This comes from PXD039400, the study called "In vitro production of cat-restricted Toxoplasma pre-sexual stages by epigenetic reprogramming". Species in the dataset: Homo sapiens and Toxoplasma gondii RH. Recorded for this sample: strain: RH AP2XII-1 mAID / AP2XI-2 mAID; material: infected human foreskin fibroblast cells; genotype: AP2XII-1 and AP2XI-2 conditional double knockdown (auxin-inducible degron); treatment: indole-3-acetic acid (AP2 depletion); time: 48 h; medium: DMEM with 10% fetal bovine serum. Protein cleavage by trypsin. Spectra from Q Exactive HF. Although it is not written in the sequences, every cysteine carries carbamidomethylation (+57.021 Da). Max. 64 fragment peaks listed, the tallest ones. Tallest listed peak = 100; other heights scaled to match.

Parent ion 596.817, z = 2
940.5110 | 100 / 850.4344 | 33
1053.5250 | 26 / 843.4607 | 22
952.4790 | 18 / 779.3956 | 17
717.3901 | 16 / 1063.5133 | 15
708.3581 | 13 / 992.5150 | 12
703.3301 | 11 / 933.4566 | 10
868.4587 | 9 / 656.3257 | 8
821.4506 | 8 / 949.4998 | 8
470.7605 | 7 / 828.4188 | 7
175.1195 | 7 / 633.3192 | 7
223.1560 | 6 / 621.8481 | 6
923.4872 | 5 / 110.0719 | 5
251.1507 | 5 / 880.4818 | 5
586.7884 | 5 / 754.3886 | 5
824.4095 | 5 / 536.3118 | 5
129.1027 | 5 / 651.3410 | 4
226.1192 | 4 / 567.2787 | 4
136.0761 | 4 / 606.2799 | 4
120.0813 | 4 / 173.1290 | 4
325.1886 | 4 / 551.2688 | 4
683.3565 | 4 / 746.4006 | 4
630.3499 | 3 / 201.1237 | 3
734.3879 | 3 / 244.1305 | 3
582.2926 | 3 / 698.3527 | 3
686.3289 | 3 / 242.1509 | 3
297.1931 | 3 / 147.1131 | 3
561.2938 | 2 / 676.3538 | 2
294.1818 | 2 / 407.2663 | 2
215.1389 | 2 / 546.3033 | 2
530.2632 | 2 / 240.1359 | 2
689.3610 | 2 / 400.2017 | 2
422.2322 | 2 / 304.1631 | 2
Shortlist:
  AATVAAGN[Deamidated]ELFK	0.99
PTMs: deamidation on N8 | Elemental formula: C53H85N13O18 | Calculated monoisotopic mass: 1191.6136 Da | Intensity explained: 23% | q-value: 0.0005 | Taxon: Toxoplasma gondii | Residues the ladder does not order: A2-T3
Fragment assignments: 147.1131 y1; 294.1818 y2; 407.2663 y3; 536.3118 y4; 651.3410 y5; 708.3581 y6; 779.3956 y7; 850.4344 y8; 949.4998 y9; 561.2938 y11^2+; 244.1305 b3; 129.1027 y1-H2O; 633.3192 y5-H2O; 226.1192 b3-H2O; 325.1886 b4-H2O; 242.1509 int. VAA; 120.0813 imm. F